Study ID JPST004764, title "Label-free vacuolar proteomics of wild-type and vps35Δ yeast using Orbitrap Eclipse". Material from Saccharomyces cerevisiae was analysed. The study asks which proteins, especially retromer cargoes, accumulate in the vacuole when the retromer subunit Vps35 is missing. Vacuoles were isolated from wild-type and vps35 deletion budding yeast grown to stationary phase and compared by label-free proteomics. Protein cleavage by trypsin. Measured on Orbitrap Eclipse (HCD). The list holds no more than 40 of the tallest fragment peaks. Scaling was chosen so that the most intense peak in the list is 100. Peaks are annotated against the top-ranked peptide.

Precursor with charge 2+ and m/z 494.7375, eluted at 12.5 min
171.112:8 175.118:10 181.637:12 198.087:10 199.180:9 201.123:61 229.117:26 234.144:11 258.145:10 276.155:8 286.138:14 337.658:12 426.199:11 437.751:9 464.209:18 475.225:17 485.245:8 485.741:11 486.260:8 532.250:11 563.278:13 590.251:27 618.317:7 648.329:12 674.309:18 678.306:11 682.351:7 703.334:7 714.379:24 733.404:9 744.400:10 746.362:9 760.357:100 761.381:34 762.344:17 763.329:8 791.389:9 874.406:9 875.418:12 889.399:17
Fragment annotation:
ion	m/z
y7	760.36
a2	201.12
y5	590.25
b2	229.12
y8	889.40
y4	475.23
b3	286.14
a3	258.15
y1	175.12
int GL	171.11
y6	703.33
Match: VEGLDENGR - 99%
PTMs: none
Share of listed intensity explained: 46%
Bonds covered: 6 of 8
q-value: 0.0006
Taxon: Saccharomyces cerevisiae
Neutral mass: 987.460 Da
Termini: one end was not made by the enzyme